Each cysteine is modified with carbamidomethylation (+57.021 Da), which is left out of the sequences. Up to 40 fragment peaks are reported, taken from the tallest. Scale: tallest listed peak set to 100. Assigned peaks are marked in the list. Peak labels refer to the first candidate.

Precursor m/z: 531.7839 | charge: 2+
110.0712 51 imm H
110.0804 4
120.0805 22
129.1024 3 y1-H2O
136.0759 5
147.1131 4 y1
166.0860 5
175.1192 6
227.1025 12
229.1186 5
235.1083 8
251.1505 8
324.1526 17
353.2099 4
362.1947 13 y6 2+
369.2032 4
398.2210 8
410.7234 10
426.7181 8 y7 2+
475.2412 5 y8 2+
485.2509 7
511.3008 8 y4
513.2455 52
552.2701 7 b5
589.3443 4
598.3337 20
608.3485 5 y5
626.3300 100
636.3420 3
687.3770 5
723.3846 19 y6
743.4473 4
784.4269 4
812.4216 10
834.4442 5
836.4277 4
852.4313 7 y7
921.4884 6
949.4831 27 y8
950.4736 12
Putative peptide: LPEDPHINK
Est. probability: 0.99
Mods: none
Theoretical neutral mass: 1061.5506 Da
Mass error: +2.5 ppm
Bond coverage: 6 of 8
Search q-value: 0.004
Measured neutral mass: 1061.553 Da

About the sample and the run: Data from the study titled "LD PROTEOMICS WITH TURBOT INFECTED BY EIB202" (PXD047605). Derived from Scophthalmus maximus. Turbot were injected intraperitoneally with PBS, live Edwardsiella piscicida EIB202, or inactivated EIB202 to test how immune stimulation changes the liver lipid droplet proteome. Liver lipid droplets were isolated 48 hours after injection and analysed by label-free quantitative proteomics. Sample conditions: material: liver lipid droplets; time: 48 hours post-injection; treatment: PBS injection (control). Digested with trypsin. Which instrument and fragmentation? Q Exactive HF and HCD.